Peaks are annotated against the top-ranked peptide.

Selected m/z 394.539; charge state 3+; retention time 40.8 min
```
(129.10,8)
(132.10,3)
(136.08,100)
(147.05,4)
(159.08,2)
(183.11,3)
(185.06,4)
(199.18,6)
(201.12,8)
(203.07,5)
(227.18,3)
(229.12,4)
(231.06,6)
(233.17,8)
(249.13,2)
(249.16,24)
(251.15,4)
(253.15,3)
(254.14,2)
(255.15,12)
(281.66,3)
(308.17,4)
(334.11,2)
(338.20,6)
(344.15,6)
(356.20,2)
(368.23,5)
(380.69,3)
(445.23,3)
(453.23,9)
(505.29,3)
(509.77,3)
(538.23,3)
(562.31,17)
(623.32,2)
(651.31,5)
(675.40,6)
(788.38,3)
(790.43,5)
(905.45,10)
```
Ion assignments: 136.08 (Y immonium), 201.12 (internal ID-CO), 203.07 (internal DD-CO), 229.12 (internal ID), 231.06 (internal DD), 249.16 (a2), 251.15 (internal HL), 253.15 (y4²⁺), 255.15 (y2), 281.66 (y5²⁺), 308.17 (internal LGH), 338.20 (y6²⁺), 344.15 (internal IDD), 368.23 (y3), 445.23 (internal GHLH), 453.23 (y8²⁺), 505.29 (y4), 509.77 (y9²⁺), 562.31 (y5), 675.40 (y6), 790.43 (y7), 905.45 (y8)
Potential peptides:
  YIDDLGHLHV	secure, 99%
Explained intensity: 79%
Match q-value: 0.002
Protein's organism: Homo sapiens
Neutral mass: 1180.595 Da
Order not shown by the fragments: H9-V10

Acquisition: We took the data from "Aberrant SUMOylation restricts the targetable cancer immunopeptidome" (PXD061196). Sample origin: Homo sapiens. Experimental condition: strain: Karpas-1106P; material: cells (cell line); health: primary mediastinal large B-cell lymphoma; extract: HLA class-I bound peptides (W6/32 immunopurification). Keep in mind that nobody digested this sample with a protease before measuring it. The mass spectrometer used was Q Exactive, with HCD as the fragmentation method.